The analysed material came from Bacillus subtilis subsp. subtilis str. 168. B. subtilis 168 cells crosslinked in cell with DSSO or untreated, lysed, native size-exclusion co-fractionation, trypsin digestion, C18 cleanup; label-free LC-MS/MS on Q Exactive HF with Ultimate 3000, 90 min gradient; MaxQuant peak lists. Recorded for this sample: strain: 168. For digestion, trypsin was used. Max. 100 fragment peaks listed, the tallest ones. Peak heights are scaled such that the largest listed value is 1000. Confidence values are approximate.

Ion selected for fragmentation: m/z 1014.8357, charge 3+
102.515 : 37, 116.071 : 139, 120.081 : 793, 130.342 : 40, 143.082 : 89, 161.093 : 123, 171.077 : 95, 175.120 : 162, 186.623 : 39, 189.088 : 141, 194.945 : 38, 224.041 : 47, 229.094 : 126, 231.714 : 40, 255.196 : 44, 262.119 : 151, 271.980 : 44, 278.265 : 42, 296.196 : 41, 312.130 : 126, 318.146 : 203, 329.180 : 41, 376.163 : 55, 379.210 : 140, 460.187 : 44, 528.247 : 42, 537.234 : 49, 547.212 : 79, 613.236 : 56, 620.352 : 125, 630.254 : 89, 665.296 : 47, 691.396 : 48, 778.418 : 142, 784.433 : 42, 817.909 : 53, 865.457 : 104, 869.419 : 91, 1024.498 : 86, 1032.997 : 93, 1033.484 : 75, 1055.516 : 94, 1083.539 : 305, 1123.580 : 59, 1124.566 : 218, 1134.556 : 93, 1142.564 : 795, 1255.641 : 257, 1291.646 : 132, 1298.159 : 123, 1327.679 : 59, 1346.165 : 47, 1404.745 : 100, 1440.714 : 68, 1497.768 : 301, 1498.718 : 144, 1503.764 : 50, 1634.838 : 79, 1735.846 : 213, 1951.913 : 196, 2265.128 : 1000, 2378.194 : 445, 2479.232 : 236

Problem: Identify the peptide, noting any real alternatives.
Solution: STFNNTIVTITDTHGNAISW(kyn)SSAGALGFR
Conf.: 90%

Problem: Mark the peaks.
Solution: 120.081 is immonium F, 161.093 is a2, 171.077 is b2-H2O, 175.120 is y1, 189.088 is b2, 229.094 is internal NN, 262.119 is internal FN, 318.146 is b3-H2O, 329.180 is internal NTI, 376.163 is internal FNN, 379.210 is y3, 547.212 is b5-NH3, 620.352 is y6, 665.296 is b6, 691.396 is y7, 778.418 is y8, 817.909 is y16++, 865.457 is y9, 1024.498 is y20-NH3++, 1032.997 is y20++, 1055.516 is y10, 1083.539 is y21++, 1124.566 is y11-H2O, 1142.564 is y11, 1255.641 is y12, 1440.714 is y14, 1497.768 is y15, 1735.846 is y17, 1951.913 is y19, 2265.128 is y22, 2378.194 is y23, 2479.232 is y24

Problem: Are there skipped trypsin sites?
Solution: The peptide contains none.